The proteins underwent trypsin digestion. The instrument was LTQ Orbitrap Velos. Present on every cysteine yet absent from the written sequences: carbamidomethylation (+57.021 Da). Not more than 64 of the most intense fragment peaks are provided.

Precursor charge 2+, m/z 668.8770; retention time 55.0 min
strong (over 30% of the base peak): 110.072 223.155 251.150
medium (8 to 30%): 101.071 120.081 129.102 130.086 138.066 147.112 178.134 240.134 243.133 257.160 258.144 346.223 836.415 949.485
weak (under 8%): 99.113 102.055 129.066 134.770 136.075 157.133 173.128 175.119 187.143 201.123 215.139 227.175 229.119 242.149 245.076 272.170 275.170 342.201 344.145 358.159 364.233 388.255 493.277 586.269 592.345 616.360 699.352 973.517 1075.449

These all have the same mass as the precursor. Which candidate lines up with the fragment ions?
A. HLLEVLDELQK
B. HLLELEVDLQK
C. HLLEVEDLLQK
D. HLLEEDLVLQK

Which one? C, HLLEVEDLLQK.

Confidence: 99%
Identified fragments: immonium Q = 101.071, immonium E = 102.055, immonium H = 110.072, y1-H2O = 129.102, y1-NH3 = 130.086, y1 = 147.112, internal EV-CO = 201.123, internal LE-CO = 215.139, a2 = 223.155, internal LL = 227.175, internal EV = 229.119, internal LQ = 242.149, internal LE = 243.133, internal ED = 245.076, b2 = 251.150, y2-H2O = 257.160, y2-NH3 = 258.144, y2 = 275.170, internal LEV = 342.201, internal VED = 344.145, b3-H2O = 346.223, internal EVE = 358.159, b3 = 364.233, y3 = 388.255, b4 = 493.277, b5 = 592.345, y5 = 616.360, b7 = 836.415, b8 = 949.485, y8 = 973.517